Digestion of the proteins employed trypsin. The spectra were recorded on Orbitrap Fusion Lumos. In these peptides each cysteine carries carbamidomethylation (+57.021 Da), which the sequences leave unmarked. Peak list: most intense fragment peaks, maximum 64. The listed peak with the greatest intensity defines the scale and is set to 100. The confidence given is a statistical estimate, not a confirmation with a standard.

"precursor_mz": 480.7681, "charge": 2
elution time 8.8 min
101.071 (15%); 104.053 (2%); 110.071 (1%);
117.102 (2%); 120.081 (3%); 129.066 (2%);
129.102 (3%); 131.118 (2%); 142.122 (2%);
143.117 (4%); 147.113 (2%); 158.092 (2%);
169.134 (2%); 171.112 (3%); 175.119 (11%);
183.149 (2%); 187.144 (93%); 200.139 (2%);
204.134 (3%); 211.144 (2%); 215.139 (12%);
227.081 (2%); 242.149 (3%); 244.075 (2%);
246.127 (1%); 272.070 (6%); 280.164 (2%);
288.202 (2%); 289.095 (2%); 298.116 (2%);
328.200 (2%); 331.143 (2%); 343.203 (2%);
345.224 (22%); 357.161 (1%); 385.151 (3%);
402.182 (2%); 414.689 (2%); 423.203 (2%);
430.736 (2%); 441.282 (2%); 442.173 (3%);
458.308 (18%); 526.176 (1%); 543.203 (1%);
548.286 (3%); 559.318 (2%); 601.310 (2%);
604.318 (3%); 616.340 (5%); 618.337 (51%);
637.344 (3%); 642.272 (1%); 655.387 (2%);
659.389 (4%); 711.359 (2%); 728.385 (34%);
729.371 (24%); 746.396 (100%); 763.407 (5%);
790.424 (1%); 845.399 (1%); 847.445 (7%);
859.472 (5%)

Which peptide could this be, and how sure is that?
TLQCLGLR, 99%

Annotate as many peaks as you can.
m/z 101.071: Q immonium
m/z 143.117: int. LG-CO
m/z 158.092: y1-NH3
m/z 171.112: int. LG
m/z 175.119: y1
m/z 187.144: a2
m/z 215.139: b2
m/z 242.149: int. LQ
m/z 288.202: y2
m/z 289.095: int. QC
m/z 328.200: y3-NH3
m/z 331.143: int. CLG
m/z 345.224: y3
m/z 402.182: int. LQC
m/z 441.282: y4-NH3
m/z 458.308: y4
m/z 601.310: y5-NH3
m/z 618.337: y5
m/z 729.371: y6-NH3
m/z 746.396: y6
m/z 859.472: y7